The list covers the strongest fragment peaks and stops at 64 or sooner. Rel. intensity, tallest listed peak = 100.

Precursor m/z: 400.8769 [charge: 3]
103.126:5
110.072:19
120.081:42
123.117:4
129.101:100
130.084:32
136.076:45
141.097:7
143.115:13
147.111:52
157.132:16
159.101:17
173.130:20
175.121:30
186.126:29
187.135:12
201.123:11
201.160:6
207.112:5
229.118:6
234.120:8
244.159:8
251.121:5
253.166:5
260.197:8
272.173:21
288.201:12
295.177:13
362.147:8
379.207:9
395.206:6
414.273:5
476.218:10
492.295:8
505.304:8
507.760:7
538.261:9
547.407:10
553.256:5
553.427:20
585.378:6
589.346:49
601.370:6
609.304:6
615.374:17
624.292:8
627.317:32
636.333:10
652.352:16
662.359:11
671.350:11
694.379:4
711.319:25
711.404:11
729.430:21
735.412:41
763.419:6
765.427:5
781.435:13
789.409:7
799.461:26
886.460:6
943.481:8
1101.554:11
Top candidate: VSAGPHFNPFK, probability 99%
Calculated mass: 1199.6087 Da | Share of listed intensity explained: 30% | Bond coverage: 7 of 10 | Neutral mass: 1199.609 Da
Ion assignments:
103.126:5 n/a
110.072:19 immonium H
120.081:42 immonium F
123.117:4 n/a
129.101:100 y1-H2O
130.084:32 y1-NH3
136.076:45 n/a
141.097:7 n/a
143.115:13 n/a
147.111:52 y1
157.132:16 n/a
159.101:17 n/a
173.130:20 n/a
175.121:30 n/a
186.126:29 n/a
187.135:12 n/a
201.123:11 n/a
201.160:6 n/a
207.112:5 n/a
229.118:6 n/a
234.120:8 n/a
244.159:8 n/a
251.121:5 n/a
253.166:5 n/a
260.197:8 n/a
272.173:21 n/a
288.201:12 n/a
295.177:13 n/a
362.147:8 n/a
379.207:9 n/a
395.206:6 y6^2
414.273:5 n/a
476.218:10 n/a
492.295:8 n/a
505.304:8 n/a
507.760:7 y9^2
538.261:9 n/a
547.407:10 n/a
553.256:5 n/a
553.427:20 n/a
585.378:6 n/a
589.346:49 n/a
601.370:6 n/a
609.304:6 n/a
615.374:17 n/a
624.292:8 n/a
627.317:32 n/a
636.333:10 n/a
652.352:16 y5
662.359:11 n/a
671.350:11 n/a
694.379:4 n/a
711.319:25 n/a
711.404:11 n/a
729.430:21 n/a
735.412:41 n/a
763.419:6 n/a
765.427:5 n/a
781.435:13 n/a
789.409:7 y6
799.461:26 n/a
886.460:6 y7
943.481:8 y8
1101.554:11 y10

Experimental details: Protein cleavage by trypsin.